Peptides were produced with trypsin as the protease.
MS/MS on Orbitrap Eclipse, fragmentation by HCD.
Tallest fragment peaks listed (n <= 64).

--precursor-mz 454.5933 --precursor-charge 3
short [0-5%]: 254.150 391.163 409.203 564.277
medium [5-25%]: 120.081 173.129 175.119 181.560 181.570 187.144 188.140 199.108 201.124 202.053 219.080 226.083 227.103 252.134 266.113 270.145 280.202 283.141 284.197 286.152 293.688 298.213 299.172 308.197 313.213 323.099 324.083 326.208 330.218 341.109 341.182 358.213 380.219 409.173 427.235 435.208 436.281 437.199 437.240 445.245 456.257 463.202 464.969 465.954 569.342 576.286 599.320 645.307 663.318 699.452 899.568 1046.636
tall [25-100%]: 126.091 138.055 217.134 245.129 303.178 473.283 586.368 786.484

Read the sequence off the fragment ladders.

The precursor m/z of 454.5933 at charge 3+ translates to a neutral mass of 1360.758 Da.

For the y series, read from the C-terminus and start from water plus a proton (19.018):
y1 175.119: +156.101 = R
y2 303.178: +128.059 = Q
y 473.283: +170.105 = possibly A + V, or G + L/I (order not shown)
y 586.368: +113.085 = L/I
y 699.452: +113.084 = L/I
y 786.484: +87.032 = S
y 899.568: +113.084 = L/I
y 1046.636: +147.068 = F
Delta (MH+ - last y): 315.13 = possibly E + W (order not shown)

b ions in order from the N-terminus, measured from a proton (1.007):
b2 219.080: +218.073 = possibly A + M(+15.99), or M + S (order not shown)
b4 463.202: +244.122 = possibly F + P, or L/I + M (order not shown)
b5 576.286: +113.084 = L/I
b6 663.318: +87.032 = S

The complement of y 1046.636 lies 97.06 from b 219.080: P

Combined: {218.073}PFLSLL{170.105}QR. These steps give only the mass of each gap. Mass does not tell L from I, so L stands for either.

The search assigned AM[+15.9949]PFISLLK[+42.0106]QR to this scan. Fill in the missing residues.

The gap of 218.073 is AM[+15.9949], calculated 218.073.
The gap of 170.105 is K[+42.0106], calculated 170.106.
Whole peptide: calculated 1360.754 Da, measured 1360.758.

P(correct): 99%
Interpreted peaks:
ion	m/z
y3	473.283
y4	586.368
Imm-K(ac)-NH3	126.091
y6	786.484
internal-PF-CO	217.134
internal-PF	245.129
y2	303.178
y5	699.452
y7	899.568
y1	175.119
b4	463.202
b2	219.080
internal-PFI	358.213
y2-NH3	286.152
internal-PFIS	445.245
y8	1046.636
y3-NH3	456.257
internal-IS-CO	173.129
internal-IS	201.124
b6-H2O	645.307
b6	663.318
a4	435.208
internal-LK[+42.0106]	284.197
b5	576.286
Imm-F	120.081
internal-K[+42.0106]Q	299.172
b6-CH4SO	599.320
y4 2+	293.688
y4-NH3	569.342
b3-CH4SO	252.134